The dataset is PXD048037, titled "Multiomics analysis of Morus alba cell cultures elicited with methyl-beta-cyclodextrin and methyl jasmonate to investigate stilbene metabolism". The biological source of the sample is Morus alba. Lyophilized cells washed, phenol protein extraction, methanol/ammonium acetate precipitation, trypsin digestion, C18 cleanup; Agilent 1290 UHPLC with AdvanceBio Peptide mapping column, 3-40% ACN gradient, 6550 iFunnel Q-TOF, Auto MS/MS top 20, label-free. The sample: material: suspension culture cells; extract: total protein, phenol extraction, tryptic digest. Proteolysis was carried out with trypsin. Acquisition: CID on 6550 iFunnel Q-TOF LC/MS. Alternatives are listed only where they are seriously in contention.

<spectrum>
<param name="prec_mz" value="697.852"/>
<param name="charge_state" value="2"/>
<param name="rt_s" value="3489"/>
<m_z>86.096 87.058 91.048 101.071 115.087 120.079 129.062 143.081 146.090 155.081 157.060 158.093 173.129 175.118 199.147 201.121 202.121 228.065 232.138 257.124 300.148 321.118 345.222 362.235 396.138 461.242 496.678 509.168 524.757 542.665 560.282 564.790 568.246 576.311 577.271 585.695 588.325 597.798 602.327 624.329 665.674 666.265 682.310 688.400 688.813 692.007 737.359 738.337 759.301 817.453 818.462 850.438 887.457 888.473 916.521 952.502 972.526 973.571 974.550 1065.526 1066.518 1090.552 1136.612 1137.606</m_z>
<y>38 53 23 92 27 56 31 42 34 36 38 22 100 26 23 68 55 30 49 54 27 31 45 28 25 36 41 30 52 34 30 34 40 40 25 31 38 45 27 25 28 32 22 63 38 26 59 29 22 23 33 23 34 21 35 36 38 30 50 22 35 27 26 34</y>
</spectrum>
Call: SLENTLNYDLGR, probability 0.99
Modifications: none | Formula: C59H95N17O22 | Calculated monoisotopic mass: 1393.6838 Da | Matched intensity: 23% | Protein: Beta'-coat protein (L484_019430, W9S4T4) | Location: 316-327 | Precursor neutral mass: 1393.689 Da | Cleavage: one end was not made by the enzyme | Order not shown by the fragments: S1-L2, N4-T5, N7-D9
Ions assigned: 175.118 [y1], 232.138 [y2], 345.222 [y3], 737.359 [y6], 850.438 [y7], 1065.526 [y9], 597.798 [y10^2], 201.121 [b2], 158.093 [y1-NH3], 524.757 [y9-NH3^2], 173.129 [a2], 86.096 [Imm-L/I]